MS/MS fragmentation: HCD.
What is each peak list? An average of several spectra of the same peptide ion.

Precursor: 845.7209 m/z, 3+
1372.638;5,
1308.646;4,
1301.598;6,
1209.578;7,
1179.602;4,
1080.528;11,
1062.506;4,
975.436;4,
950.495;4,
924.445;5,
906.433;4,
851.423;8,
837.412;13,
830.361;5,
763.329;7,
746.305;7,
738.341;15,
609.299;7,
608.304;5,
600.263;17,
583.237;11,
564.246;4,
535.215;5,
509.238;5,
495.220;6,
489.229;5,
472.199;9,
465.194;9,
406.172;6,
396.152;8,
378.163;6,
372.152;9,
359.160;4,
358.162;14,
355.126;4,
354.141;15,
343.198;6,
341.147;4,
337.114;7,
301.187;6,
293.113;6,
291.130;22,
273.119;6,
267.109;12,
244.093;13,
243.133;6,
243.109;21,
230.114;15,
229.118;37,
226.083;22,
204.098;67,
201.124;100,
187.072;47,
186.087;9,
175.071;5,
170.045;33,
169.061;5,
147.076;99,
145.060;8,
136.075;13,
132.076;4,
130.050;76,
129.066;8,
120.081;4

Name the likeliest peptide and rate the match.
DIENQYETQITQIEHEVSSSGQ
Probability: 0.99

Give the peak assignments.
147.076 -> y1 +Q, 204.098 -> y2 +G, 291.130 -> y3 +S, 378.163 -> y4 +S, 465.194 -> y5 +S, 830.361 -> y8 +HEV, 1301.598 -> y12, 229.118 -> b2 +DI, 358.162 -> b3 +E, 600.263 -> b5 +NQ, 763.329 -> b6 +Y, 129.066 -> y1-18, 130.050 -> y1-17, 186.087 -> y2-18, 187.072 -> y2-17, 273.119 -> y3-18, 583.237 -> b5-17, 746.305 -> b6-17, 201.124 -> a2, 145.060 -> int(SG), 175.071 -> int(SS), 226.083 -> int(EN-18), 230.114 -> int(TQ), 243.109 -> int(NQ), 243.133 -> int(IE), 244.093 -> int(EN), 267.109 -> int(EH), 293.113 -> int(YE), 341.147 -> int(ETQ-18), 343.198 -> int(TQI), 354.141 -> int(ENQ-18), 359.160 -> int(ETQ), 372.152 -> int(ENQ), 396.152 -> int(EHE), 406.172 -> int(NQY), 495.220 -> int(EHEV), 509.238 -> int(IEHE), 535.215 -> int(ENQY), 136.075 -> Imm-Y

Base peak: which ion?
m/z 201.124 is a2: the first 2 residues (DI), charge 1+, minus CO.